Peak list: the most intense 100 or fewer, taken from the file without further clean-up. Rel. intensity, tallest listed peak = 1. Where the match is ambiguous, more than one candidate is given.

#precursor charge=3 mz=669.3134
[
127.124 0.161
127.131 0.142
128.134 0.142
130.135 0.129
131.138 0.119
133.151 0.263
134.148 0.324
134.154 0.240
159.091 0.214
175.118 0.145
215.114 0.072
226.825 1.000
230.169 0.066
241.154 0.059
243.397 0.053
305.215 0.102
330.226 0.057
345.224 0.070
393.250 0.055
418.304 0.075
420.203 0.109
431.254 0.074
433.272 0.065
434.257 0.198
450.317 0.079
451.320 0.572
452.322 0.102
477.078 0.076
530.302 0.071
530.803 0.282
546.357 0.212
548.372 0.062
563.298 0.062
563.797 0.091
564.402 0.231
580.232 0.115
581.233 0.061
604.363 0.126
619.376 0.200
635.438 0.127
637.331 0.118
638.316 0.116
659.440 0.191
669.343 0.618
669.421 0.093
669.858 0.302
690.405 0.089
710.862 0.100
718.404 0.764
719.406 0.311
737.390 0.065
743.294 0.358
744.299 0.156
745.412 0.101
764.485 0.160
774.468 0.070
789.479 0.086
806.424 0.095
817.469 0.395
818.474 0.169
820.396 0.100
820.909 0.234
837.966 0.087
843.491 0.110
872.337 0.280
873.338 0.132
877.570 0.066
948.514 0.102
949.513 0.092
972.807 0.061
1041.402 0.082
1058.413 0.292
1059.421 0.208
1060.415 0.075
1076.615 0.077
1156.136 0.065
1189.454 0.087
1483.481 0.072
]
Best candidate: (+304.21)-ELGNVMWEYC(+57.02)GMGR
Assignment confidence: 0.99
Modifications: a TMTpro tag on the N-terminus and carbamidomethylation on C10
Cleavages seen: 10 of 13
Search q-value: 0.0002
Taxon: Bdellovibrio bacteriovorus
Observed mass: 2004.918 Da
Order taken from the database: L2-G3, G11-G13
Assignments: reporter ion (127.124) | reporter ion (127.131) | reporter ion (128.134) | reporter ion (130.135) | reporter ion (131.138) | reporter ion (133.151) | reporter ion (134.148) | reporter ion (134.154) | Imm-W (159.091) | y1 (175.118) | y2-NH3 (215.114) | tag ion (305.215) | y4 (420.203) | b1 (434.257) | y5 (580.232) | y5 M+1 (581.233) | b3 (604.363) | a4 (690.405) | b4 (718.404) | b4 M+1 (719.406) | y6 (743.294) | y6 M+1 (744.299) | a5 (789.479) | b5 (817.469) | b5 M+1 (818.474) | y7 (872.337) | y7 M+1 (873.338) | b6 (948.514) | b6 M+1 (949.513) | y8 (1058.413) | y8 M+1 (1059.421) | y9 (1189.454)
Likely also present: (+304.21)-GALIDSQAAIEALK(+304.21) [z=3] - b2 (433.272) | y1 (451.320) | b3 (546.357) | y2 (564.402) | y3 (635.438) | b4 (659.440) | y4 (764.485) | b5 (774.468) | y5 (877.570)

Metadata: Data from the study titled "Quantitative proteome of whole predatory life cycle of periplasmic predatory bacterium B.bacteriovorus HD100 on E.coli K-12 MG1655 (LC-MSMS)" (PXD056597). The biological source of the sample is Bdellovibrio bacteriovorus HD100. Recorded for this sample: strain: HD100 and K-12 MG1655; material: cell pellet; genotype: wild type; medium: Ca/HEPES buffer. Cleaved with trypsin. The mass spectrometer used for acquisition was Orbitrap Fusion Lumos.